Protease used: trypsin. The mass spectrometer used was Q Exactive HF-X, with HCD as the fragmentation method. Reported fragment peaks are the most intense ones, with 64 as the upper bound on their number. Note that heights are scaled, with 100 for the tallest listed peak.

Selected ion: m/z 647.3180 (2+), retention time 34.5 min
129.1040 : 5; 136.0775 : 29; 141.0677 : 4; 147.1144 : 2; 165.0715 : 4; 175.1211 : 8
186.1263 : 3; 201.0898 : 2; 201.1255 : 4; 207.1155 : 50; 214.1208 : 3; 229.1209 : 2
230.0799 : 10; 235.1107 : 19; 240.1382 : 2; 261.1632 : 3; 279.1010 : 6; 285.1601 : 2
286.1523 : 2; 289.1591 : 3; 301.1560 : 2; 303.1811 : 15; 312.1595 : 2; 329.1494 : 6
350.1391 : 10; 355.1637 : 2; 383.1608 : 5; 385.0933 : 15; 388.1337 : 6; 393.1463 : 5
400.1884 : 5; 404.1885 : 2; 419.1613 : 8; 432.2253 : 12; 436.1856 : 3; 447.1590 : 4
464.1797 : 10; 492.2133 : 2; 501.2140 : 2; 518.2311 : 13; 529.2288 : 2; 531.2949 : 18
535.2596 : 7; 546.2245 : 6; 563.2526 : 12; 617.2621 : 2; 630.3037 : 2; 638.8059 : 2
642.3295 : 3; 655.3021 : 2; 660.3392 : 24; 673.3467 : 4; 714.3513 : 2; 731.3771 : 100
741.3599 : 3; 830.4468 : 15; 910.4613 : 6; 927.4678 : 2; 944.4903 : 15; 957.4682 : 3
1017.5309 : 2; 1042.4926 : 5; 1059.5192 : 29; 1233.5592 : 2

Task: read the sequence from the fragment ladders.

Taking the precursor at m/z 647.3180 with its charge of 2+, we get a neutral mass of 1292.621 Da.

y series (read from the C-terminus; start 19.018, water plus a proton):
y1 175.1211: +156.1033 = R
y2 303.1811: +128.0600 = Q
y3 432.2253: +129.0442 = E
y4 531.2949: +99.0696 = V
y5 660.3392: +129.0443 = E
y6 731.3771: +71.0379 = A
y7 830.4468: +99.0697 = V
y8 944.4903: +114.0435 = N
y9 1059.5192: +115.0289 = D
Between the last y ion and the whole peptide (MH+): 234.11 = a gap, perhaps A + Y, or F + S, or H + P

b series | from N-terminus | start H+ (1.007):
b2 235.1107: +234.1034 = a gap, perhaps A + Y, or F + S, or H + P
b3 350.1391: +115.0284 = D
b4 464.1797: +114.0406 = N
b5 563.2526: +99.0729 = V

From these steps alone: <234.1034>DNVAEVEQR.

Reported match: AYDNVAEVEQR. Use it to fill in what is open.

234.1034 Da is AY, whose residues add up to 234.100.
Its calculated mass is 1292.600 Da, and the precursor gives 1292.621.

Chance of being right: 0.99
Peak identities: y_1 at 175.1211; y_2 at 303.1811; y_3 at 432.2253; y_4 at 531.2949; y_5 at 660.3392; y_6 at 731.3771; y_7 at 830.4468; y_8 at 944.4903; y_9 at 1059.5192; b_2 at 235.1107; b_3 at 350.1391; b_4 at 464.1797; b_5 at 563.2526; y_2-NH3 at 286.1523; y_5-H2O at 642.3295; y_6-NH3 at 714.3513; y_8-NH3 at 927.4678; y_9-NH3 at 1042.4926; b_4-NH3 at 447.1590; b_5-NH3 at 546.2245; b_6-NH3 at 617.2621; a_2 at 207.1155; a_4 at 436.1856; a_5 at 535.2596; parent-NH3++ at 638.8059; internal NV-CO at 186.1263; internal AE at 201.0898; internal EV-CO at 201.1255; internal NV at 214.1208; internal EV at 229.1209; internal DN at 230.0799; internal YD at 279.1010; internal NVA at 285.1601; internal DNV at 329.1494; internal YDN at 393.1463; internal DNVA at 400.1884; internal YDNV at 492.2133; immonium Y at 136.0775